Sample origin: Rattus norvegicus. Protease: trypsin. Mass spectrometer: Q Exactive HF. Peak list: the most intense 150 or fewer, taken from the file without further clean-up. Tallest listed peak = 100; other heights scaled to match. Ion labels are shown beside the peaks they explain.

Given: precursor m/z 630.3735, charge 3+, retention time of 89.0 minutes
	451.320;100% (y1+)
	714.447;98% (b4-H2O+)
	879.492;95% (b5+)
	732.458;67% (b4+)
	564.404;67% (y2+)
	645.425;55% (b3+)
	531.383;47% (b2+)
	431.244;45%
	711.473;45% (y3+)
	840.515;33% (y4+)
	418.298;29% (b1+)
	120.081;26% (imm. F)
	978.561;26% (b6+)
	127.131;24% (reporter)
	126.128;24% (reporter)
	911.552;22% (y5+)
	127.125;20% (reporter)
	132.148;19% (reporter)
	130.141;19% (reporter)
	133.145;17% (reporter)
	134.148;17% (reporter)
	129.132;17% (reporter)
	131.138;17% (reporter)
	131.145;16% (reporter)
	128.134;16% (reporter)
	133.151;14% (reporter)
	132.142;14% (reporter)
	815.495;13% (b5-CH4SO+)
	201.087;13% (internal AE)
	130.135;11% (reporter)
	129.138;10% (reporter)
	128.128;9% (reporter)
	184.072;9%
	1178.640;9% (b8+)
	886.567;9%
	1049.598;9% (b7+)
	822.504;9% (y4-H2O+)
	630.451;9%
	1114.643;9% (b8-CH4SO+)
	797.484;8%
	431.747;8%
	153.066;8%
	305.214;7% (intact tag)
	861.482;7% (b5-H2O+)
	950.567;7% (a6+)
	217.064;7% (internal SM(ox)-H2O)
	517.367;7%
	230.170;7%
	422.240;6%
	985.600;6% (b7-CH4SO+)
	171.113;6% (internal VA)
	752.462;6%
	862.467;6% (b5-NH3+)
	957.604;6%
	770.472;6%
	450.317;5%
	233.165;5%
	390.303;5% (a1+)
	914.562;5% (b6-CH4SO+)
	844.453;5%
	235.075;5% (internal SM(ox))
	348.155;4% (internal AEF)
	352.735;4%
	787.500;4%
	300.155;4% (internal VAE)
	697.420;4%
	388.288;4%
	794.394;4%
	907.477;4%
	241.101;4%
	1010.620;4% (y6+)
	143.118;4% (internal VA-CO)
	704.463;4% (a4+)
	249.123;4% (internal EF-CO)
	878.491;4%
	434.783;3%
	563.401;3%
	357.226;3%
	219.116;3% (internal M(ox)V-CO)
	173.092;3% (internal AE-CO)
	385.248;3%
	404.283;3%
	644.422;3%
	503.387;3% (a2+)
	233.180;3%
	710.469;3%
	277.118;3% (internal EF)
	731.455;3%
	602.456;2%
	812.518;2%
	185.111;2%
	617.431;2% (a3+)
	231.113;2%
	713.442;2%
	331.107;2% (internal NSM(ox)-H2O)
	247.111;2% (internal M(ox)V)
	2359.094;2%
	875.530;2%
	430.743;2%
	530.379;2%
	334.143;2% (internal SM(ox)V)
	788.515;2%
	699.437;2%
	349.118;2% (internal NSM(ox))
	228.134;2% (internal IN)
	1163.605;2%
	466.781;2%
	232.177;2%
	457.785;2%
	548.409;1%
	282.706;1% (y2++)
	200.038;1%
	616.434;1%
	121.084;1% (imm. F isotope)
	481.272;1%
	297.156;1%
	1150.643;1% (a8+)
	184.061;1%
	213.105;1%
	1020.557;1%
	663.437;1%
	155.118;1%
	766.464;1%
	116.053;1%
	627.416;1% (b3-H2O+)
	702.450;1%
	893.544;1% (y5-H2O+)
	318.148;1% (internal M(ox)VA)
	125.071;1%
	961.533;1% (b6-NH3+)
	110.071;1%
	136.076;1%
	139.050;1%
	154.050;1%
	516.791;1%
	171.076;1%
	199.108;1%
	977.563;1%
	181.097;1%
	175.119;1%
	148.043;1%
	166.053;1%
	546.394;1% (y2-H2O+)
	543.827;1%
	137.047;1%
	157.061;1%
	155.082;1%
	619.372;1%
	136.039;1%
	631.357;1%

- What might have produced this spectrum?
  (tmtpro)-LINSM(ox)VAEFLK(tmtpro) [99%]